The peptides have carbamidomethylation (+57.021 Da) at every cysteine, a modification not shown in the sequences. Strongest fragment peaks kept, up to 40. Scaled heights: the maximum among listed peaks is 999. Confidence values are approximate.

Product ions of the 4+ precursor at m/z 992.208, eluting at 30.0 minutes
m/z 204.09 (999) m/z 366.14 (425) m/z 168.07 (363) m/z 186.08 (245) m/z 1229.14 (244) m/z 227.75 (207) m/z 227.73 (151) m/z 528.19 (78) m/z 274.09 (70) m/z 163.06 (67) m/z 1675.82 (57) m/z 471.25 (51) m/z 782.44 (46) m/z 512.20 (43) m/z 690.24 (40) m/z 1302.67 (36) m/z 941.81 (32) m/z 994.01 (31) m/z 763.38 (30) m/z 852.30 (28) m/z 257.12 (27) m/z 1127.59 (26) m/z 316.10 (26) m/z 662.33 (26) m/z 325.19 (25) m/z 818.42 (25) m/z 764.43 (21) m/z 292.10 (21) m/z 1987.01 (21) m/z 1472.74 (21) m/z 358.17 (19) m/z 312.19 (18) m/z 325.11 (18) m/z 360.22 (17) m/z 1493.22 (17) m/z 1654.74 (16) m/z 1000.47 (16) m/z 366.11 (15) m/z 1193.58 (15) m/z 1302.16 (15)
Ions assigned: 662.33 y5+, 763.38 y6+ +T, 1472.74 y13+, 471.25 b4+, 782.44 b7+ +PLT, 325.19 b3-H2O+, 764.43 b7-H2O+, 168.07 ox HexNAc-2H2O, 186.08 ox HexNAc-H2O, 204.09 ox HexNAc, 366.14 ox HexHexNAc, 512.20 ox HexHexNAcFuc, 528.19 ox Hex2HexNAc, 1127.59 Y0++, 1229.14 Y1++, 1302.16 Y1+Fuc++, 257.12 int QQ, 312.19 int PLT, 358.17 int TQQ, 1302.67 Y1+Fuc++ M+1
Leading candidate: ITQQPLTPASQVNLTCQVQK, glycosylated (about 1712 Da of glycan, composition uncertain)
Match probability: 90%
Lower-ranked matches: none

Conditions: The protease used was trypsin. Fragmentation by HCD.